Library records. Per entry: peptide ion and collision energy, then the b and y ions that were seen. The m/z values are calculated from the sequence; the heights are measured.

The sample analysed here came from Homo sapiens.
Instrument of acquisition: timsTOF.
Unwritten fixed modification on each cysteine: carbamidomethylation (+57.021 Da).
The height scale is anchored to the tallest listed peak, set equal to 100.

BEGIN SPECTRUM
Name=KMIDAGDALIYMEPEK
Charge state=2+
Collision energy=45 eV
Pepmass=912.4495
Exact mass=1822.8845
276.155: 46 (y2)
373.208: 30 (y3)
373.227: 27 (b3)
488.254: 43 (b4)
502.251: 38 (y4)
559.291: 31 (b5)
616.312: 22 (b6)
633.291: 100 (y5)
796.355: 45 (y6)
802.376: 30 (b8)
909.439: 13 (y7)
915.460: 40 (b9)
1028.544: 43 (b10)
1093.560: 20 (y9)
1265.608: 24 (y11)
1336.645: 52 (y12)
1451.691: 31 (b13)
END SPECTRUM

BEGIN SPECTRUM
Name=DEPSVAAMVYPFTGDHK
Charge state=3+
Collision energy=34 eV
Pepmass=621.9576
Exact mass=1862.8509
284.172: 44 (y2)
399.199: 33 (y3)
401.198: 37 (y7++)
429.162: 100 (b4)
482.730: 77 (y8++)
532.264: 72 (y9++)
557.268: 95 (y5)
597.784: 50 (y10++)
599.267: 58 (b6)
670.304: 15 (b7)
704.336: 65 (y6)
718.356: 28 (y13++)
801.389: 78 (y7)
964.452: 27 (y8)
1063.521: 27 (y9)
1194.561: 28 (y10)
END SPECTRUM

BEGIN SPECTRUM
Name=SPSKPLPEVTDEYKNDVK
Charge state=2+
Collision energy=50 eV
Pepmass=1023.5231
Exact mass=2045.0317
400.219: 75 (b4)
475.251: 82 (y4)
497.272: 46 (b5)
603.346: 46 (y5)
610.356: 100 (b6)
766.409: 51 (y6)
895.452: 41 (y7)
935.520: 50 (b9)
1151.594: 89 (b11)
1210.595: 18 (y10)
END SPECTRUM

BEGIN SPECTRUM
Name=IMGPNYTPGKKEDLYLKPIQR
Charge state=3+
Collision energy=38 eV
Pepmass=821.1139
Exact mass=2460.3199
321.208: 62 (y5++)
513.249: 13 (b5)
513.314: 55 (y4)
641.409: 100 (y5)
676.312: 42 (b6)
701.906: 16 (y11++)
716.350: 52 (b13++)
754.493: 31 (y6)
772.893: 44 (b14++)
777.360: 18 (b7)
842.991: 47 (y14++)
854.424: 48 (b15++)
893.515: 54 (y15++)
910.966: 62 (b16++)
975.046: 58 (y16++)
1080.594: 40 (y18++)
1109.105: 27 (y19++)
1274.710: 16 (y10)
END SPECTRUM

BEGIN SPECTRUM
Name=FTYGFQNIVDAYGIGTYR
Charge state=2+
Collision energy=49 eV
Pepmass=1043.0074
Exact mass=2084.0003
439.230: 21 (y3)
469.208: 55 (b4)
496.251: 75 (y4)
609.336: 27 (y5)
616.277: 23 (b5)
666.357: 47 (y6)
744.335: 51 (b6)
829.420: 28 (y7)
858.378: 26 (b7)
900.457: 100 (y8)
971.462: 11 (b8)
1015.484: 42 (y9)
1070.531: 24 (b9)
1114.553: 35 (y10)
1185.557: 45 (b10)
1227.637: 28 (y11)
1256.595: 24 (b11)
1341.680: 27 (y12)
END SPECTRUM

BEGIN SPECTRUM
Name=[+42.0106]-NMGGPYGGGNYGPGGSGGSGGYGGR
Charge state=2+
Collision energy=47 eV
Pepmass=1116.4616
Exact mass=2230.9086
289.162: 100 (y3)
402.144: 83 (b4)
452.225: 48 (y4)
499.197: 25 (b5)
653.300: 34 (y7)
662.260: 37 (b6)
710.322: 61 (y8)
719.282: 44 (b7)
767.343: 28 (y9)
833.325: 68 (b9)
911.397: 22 (y11)
947.368: 60 (b10)
968.418: 33 (y12)
1065.471: 10 (y13)
1110.431: 35 (b11)
1122.492: 98 (y14)
1167.452: 15 (b12)
1570.663: 15 (y19)
END SPECTRUM

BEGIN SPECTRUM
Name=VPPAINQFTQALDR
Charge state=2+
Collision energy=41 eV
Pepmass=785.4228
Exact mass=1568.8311
197.128: 29 (b2)
290.146: 35 (y2)
294.181: 27 (b3)
365.218: 100 (b4)
403.230: 45 (y3)
474.267: 24 (y4)
478.302: 39 (b5)
592.345: 29 (b6)
602.326: 38 (y5)
703.373: 44 (y6)
720.404: 32 (b7)
850.442: 51 (y7)
867.472: 24 (b8)
968.520: 34 (b9)
978.500: 44 (y8)
1092.543: 51 (y9)
1096.579: 3 (b10)
1167.616: 18 (b11)
1205.627: 20 (y10)
1276.664: 10 (y11)
1373.717: 62 (y12)
1470.770: 14 (y13)
END SPECTRUM

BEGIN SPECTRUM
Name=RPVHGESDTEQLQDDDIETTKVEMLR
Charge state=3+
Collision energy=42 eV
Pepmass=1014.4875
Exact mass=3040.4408
439.709: 85 (b8++)
548.286: 79 (y4)
647.354: 37 (y5)
878.411: 63 (b8)
968.438: 100 (b17++)
1106.587: 51 (y9)
1134.007: 66 (b20++)
1236.560: 35 (b11)
END SPECTRUM

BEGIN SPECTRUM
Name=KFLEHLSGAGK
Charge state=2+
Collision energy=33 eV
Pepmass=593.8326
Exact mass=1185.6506
332.193: 63 (y4)
419.225: 16 (y5)
518.297: 50 (b4)
532.309: 46 (y6)
655.356: 30 (b5)
669.368: 100 (y7)
768.440: 43 (b6)
798.410: 34 (y8)
855.472: 26 (b7)
911.495: 40 (y9)
912.494: 47 (b8)
1058.563: 43 (y10)
END SPECTRUM

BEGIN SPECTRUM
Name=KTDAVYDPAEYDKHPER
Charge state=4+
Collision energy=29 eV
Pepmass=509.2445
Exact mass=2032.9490
230.150: 69 (b2)
345.177: 75 (b3)
391.201: 58 (y6++)
401.214: 88 (y3)
416.214: 60 (b4)
472.733: 45 (y7++)
515.282: 82 (b5)
537.254: 100 (y8++)
538.273: 32 (y4)
545.756: 27 (b10++)
572.773: 68 (y9++)
621.299: 93 (y10++)
666.368: 47 (y5)
678.346: 38 (b6)
678.813: 50 (y11++)
760.344: 48 (y12++)
781.395: 58 (y6)
793.373: 41 (b7)
944.458: 85 (y7)
961.463: 38 (b9)
1073.501: 31 (y8)
1144.538: 44 (y9)
END SPECTRUM

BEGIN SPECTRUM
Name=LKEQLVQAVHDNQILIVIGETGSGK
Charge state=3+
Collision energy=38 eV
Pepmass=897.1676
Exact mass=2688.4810
291.166: 92 (y3)
371.229: 90 (b3)
612.372: 34 (b5)
635.299: 61 (y7)
711.440: 83 (b6)
748.384: 52 (y8)
752.399: 48 (b13++)
808.941: 93 (b14++)
840.949: 64 (y16++)
847.452: 61 (y9)
865.483: 100 (b15++)
922.025: 100 (b16++)
960.536: 35 (y10)
990.031: 67 (y19++)
1039.566: 61 (y20++)
1073.620: 56 (y11)
1186.704: 61 (y12)
1224.658: 59 (y23++)
END SPECTRUM